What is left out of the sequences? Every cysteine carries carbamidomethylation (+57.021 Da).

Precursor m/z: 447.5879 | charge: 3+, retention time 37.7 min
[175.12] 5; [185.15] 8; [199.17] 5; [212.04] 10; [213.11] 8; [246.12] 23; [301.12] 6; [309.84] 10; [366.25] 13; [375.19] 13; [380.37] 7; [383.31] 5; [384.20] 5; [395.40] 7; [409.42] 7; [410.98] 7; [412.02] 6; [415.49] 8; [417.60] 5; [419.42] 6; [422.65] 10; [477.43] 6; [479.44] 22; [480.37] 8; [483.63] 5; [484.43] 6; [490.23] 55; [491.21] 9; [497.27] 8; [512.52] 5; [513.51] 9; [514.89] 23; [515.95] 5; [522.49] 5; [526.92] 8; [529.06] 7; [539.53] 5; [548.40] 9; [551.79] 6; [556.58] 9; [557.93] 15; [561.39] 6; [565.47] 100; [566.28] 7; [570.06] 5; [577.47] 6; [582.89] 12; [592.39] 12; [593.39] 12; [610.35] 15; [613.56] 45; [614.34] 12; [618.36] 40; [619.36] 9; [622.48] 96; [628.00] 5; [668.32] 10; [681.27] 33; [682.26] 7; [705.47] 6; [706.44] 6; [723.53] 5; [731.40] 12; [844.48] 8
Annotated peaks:
175.12 → y(1)
246.12 → y(2)
375.19 → y(3)
490.23 → y(4)
618.36 → y(5)
309.84 → y(5)++
731.40 → y(6)
844.48 → y(7)
422.65 → y(7)++
479.44 → y(8)++
514.89 → y(9)++
565.47 → y(10)++
622.48 → y(11)++
212.04 → b(2)
384.20 → b(4)
497.27 → b(5)
610.35 → b(6)
723.53 → b(7)
548.40 → b(10)++
613.56 → y(11)-H2O++
592.39 → b(6)-H2O
705.47 → b(7)-H2O
366.25 → y(6)++ or b(4)-H2O
491.21 → y(4) iso1
619.36 → y(5) iso1
Proposed sequence: PNTAILIKDEAR - 99%
Mods: none
Explained intensity: 65%
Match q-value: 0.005
Measured neutral mass: 1339.742 Da
Order not fixed by the main ion series: none

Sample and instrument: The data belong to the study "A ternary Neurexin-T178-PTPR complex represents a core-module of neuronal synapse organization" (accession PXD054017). Organisms in this study: Mus musculus and Rattus norvegicus. Recorded for this sample: material: brain membrane fraction; treatment: affinity purification with anti-NRX1A; method: Orbitrap Elite, CID top10. Peptides were produced with trypsin as the protease. For these spectra the fragmentation method was CID. The fragment scans are low resolution (about ±0.5 m/z).